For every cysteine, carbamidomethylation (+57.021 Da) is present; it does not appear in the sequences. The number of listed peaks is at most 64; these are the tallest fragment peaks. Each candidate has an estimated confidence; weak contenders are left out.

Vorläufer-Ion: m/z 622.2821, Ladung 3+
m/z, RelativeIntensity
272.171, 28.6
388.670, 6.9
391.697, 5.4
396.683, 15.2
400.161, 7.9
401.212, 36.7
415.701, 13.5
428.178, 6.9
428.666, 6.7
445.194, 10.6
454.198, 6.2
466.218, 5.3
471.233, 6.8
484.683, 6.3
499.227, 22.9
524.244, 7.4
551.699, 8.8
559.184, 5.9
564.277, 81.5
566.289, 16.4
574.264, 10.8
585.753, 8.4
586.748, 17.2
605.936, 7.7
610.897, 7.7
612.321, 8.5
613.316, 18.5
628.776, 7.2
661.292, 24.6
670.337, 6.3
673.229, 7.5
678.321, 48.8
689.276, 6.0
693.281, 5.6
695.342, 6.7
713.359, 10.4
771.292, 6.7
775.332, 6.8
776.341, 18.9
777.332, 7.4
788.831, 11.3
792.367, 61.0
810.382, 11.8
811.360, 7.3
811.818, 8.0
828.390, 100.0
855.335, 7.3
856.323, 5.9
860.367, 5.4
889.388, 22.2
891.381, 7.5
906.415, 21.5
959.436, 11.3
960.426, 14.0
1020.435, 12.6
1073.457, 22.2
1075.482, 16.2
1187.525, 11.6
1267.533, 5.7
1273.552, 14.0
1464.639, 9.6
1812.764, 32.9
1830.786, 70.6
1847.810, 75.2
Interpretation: FDHVITN[+0.9840]MNNNYEPR (firm, 99%)
Modified residues: deamidation on N7
Elemental formula: C80H117N23O27S
Calculated mass: 1863.8210 Da
Mass error: +1.9 ppm
Share of listed intensity explained: 56%
Cleavages seen: 11 of 14
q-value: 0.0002
Peak labels: 272.17 (y2), 396.68 (y6^2), 400.16 (b3), 401.21 (y3), 445.19 (y7-NH3^2), 471.23 (a4), 499.23 (b4), 564.28 (y4), 585.75 (b10-NH3^2), 612.32 (b5), 661.29 (y5-NH3), 678.32 (y5), 695.34 (b6-H2O), 713.36 (b6), 775.33 (y6-NH3), 788.83 (b13-NH3^2), 792.37 (y6), 810.38 (b7-H2O), 811.36 (b7-NH3), 828.39 (b7), 889.39 (y7-NH3), 906.42 (y7), 959.44 (b8), 1020.44 (y8-NH3), 1073.46 (b9), 1187.53 (b10), 1464.64 (b12)

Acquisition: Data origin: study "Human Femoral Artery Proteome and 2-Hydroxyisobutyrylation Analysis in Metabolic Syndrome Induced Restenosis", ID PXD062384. Sample: Homo sapiens. Digestion enzyme: trypsin. The instrument used was timsTOF Pro. Note that fragments of known charge are reported as if singly charged.